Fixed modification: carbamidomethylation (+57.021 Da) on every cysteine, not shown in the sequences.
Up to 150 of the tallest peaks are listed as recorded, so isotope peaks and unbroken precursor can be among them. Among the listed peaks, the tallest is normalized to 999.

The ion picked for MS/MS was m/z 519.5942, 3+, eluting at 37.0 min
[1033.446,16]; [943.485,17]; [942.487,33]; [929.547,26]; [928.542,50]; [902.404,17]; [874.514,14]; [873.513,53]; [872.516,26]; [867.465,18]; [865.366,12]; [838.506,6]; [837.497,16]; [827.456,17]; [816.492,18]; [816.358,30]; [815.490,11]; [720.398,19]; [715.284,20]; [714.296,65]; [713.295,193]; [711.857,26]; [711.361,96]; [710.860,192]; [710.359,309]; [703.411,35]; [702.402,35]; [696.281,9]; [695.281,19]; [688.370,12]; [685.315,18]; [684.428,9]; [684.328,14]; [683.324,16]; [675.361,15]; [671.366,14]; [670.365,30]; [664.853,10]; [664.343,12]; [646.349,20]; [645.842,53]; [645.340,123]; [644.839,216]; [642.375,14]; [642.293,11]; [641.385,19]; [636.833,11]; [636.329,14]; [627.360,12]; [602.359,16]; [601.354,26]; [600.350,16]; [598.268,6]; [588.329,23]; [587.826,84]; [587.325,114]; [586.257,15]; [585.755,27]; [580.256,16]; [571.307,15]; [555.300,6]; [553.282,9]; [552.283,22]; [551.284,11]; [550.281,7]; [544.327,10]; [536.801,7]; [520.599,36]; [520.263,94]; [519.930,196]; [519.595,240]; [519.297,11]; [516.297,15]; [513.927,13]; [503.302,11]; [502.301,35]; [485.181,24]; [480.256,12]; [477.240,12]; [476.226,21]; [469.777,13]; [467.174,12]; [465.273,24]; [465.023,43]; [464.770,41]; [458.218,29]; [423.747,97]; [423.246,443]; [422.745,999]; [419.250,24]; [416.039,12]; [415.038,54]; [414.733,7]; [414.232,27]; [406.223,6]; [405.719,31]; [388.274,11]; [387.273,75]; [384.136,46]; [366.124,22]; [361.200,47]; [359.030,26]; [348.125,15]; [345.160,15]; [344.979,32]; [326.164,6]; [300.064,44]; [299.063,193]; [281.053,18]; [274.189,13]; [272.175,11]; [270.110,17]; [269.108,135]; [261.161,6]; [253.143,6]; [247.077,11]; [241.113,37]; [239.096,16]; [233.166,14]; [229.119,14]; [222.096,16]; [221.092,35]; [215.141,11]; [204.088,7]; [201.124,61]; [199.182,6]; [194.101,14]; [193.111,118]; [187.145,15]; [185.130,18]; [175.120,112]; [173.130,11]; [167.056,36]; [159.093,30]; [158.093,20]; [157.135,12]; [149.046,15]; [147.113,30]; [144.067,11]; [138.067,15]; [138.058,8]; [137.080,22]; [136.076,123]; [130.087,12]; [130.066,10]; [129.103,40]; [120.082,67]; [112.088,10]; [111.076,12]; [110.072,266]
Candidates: {"HMDTIDWRDIVR": "99%"}
Calculated mass: 1555.7565 Da | Bonds covered: 10 of 11 | Source protein: Receptor tyrosine-protein kinase erbB-3 (ERBB3, P21860) | Residues: 157-168 | Species: Homo sapiens | Order taken from the database: W7-R8
Explained peaks:
y1	175.120
y2	274.189
y3	387.273
y4	502.301
y6++	422.745
y7++	480.256
y8++	536.801
y9++	587.325
y10++	644.839
y11++	710.359
b2	269.108
b3	384.136
b4	485.181
b5	598.268
b6	713.295
b9++	585.755
b10++	642.293
y1-NH3	158.093
y6-NH3	827.456
y6-NH3++	414.232
y7-NH3	942.487
y10-NH3++	636.329
b3-H2O	366.124
b4-H2O	467.174
b5-H2O	580.256
b6-H2O	695.281
b11-NH3++	683.324
a2	241.113
precursor+++	519.595
internal TI-CO	187.145
internal ID-CO	201.124
internal TI	215.141
internal ID	229.119
internal MD	247.077
internal MDT	348.125
internal DWR	458.218
imm. H	110.072
imm. R-NH3	112.088
imm. W	159.093
imm. H M+1	111.076
b2 M+1	270.110
y3 M+1	388.274
y6-NH3++ M+1	414.733
y6++ M+1	423.246
y6++ M+2	423.747
y4 M+1	503.302
precursor+++ M+1	519.930
precursor+++ M+2	520.263
precursor+++ M+3	520.599
b9++ M+1	586.257
y9++ M+1	587.826
y9++ M+2	588.329
y10-NH3++ M+1	636.833
y10++ M+1	645.340
y10++ M+2	645.842
y10++ M+3	646.349
b6-H2O M+1	696.281
y11++ M+1	710.860
y11++ M+2	711.361
y11++ M+3	711.857
b6 M+1	714.296
y7-NH3 M+1	943.485

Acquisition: Species sampled: Homo sapiens. The fragmentation method was HCD.